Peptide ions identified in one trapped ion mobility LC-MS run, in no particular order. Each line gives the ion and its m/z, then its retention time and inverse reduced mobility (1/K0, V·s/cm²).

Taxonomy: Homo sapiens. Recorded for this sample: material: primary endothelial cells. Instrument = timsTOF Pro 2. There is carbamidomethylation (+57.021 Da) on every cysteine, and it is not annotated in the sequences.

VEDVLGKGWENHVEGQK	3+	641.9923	22.1	0.897
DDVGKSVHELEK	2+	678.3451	11.3	0.977
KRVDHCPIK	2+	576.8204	5.5	0.872
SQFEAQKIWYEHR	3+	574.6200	22.4	0.819
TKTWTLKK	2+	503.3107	8.4	0.830
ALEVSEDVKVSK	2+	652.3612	16.8	0.977
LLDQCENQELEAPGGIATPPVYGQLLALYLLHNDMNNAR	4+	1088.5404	62.2	1.259
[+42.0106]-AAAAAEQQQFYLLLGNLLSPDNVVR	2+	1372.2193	64.2	1.440
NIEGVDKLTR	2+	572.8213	15.4	0.905
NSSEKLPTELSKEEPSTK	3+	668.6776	15.1	0.908
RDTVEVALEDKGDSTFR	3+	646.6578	22.2	0.954
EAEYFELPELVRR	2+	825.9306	47.0	1.093
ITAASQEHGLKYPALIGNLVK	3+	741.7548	41.5	0.961
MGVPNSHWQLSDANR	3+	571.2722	24.6	0.787
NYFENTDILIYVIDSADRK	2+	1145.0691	60.5	1.303
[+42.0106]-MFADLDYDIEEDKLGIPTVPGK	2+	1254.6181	61.4	1.390
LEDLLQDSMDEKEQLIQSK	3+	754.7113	40.1	0.907
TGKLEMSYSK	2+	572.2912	10.8	0.888
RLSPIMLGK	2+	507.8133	23.2	0.871
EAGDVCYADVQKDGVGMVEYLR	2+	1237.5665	43.5	1.273
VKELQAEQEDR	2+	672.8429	7.4	0.951
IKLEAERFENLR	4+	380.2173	24.2	0.732